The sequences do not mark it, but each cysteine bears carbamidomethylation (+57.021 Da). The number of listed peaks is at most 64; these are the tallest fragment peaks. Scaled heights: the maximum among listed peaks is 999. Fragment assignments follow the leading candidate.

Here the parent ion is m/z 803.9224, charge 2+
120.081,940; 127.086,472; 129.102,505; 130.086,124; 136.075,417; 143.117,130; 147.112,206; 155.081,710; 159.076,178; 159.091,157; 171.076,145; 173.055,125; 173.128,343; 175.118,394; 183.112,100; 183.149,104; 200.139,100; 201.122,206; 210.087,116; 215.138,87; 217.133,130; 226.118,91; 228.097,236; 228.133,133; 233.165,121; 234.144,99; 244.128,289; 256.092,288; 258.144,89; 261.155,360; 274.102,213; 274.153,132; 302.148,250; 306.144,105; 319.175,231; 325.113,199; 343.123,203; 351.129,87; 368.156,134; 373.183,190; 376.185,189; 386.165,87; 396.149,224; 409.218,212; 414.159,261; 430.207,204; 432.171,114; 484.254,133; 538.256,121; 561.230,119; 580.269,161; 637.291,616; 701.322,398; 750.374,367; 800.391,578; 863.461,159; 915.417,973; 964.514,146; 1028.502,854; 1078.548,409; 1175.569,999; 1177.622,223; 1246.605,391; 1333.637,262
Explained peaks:
| m/z | ion |
|---|---|
| 147.112 | y1 +K |
| 261.155 | y2 +N |
| 376.185 | y3 +D |
| 580.269 | y5 +GF |
| 637.291 | y6 +G |
| 750.374 | y7 +L |
| 863.461 | y8 +L |
| 964.514 | y9 +T |
| 1078.548 | y10 +N |
| 1177.622 | y11 +V |
| 155.081 | b2 +GP |
| 302.148 | b3 +F |
| 430.207 | b4 +Q |
| 129.102 | y1-H2O |
| 130.086 | y1-NH3 |
| 244.128 | y2-NH3 |
| 127.086 | a2 |
| 274.153 | a3 |
| 228.133 | internal LGG |
| 373.183 | internal PFQ |
| 120.081 | imm. F |
Possible identities:
1. GPFQVNTLLGGFDNK | fairly high
Modifications: none; Precursor mass error: +9.4 ppm; Share of listed intensity explained: 39%; Bonds covered: 12 of 14; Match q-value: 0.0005; From protein: Proteasome subunit beta (PHATRDRAFT_19341, B7FVS5); Residues whose order the peaks leave open: G1-P2, G11-F12

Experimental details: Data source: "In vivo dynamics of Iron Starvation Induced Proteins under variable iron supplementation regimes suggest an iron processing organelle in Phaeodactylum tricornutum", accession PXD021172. The sample is from Phaeodactylum tricornutum. Sample details: material: cells. Proteins were digested with trypsin. The experiment used Q Exactive Plus as its mass spectrometer.